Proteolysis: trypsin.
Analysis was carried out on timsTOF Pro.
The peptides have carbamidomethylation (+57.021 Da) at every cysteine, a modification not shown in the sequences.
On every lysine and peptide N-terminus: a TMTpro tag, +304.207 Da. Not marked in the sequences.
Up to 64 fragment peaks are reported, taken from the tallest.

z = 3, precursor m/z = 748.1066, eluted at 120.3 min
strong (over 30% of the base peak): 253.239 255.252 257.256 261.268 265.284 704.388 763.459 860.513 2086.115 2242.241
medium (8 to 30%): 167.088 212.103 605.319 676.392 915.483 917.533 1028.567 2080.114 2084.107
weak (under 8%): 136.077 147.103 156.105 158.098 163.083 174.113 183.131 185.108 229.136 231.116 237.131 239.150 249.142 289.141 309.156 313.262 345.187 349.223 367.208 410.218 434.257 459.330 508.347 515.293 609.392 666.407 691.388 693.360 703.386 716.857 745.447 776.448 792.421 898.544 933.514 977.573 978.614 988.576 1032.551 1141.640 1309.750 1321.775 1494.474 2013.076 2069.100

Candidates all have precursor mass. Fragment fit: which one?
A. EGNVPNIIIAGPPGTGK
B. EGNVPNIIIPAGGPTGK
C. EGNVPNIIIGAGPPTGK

A

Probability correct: 0.99
Annotated peaks: 508.347 -> y2, 609.392 -> y3, 666.407 -> y4, 763.459 -> y5, 860.513 -> y6, 917.533 -> y7, 988.576 -> y8, 434.257 -> b1, 605.319 -> b3, 704.388 -> b4, 915.483 -> b6, 1028.567 -> b7, 1141.640 -> b8, 745.447 -> y5-H2O, 676.392 -> a4, 309.156 -> internal GPPG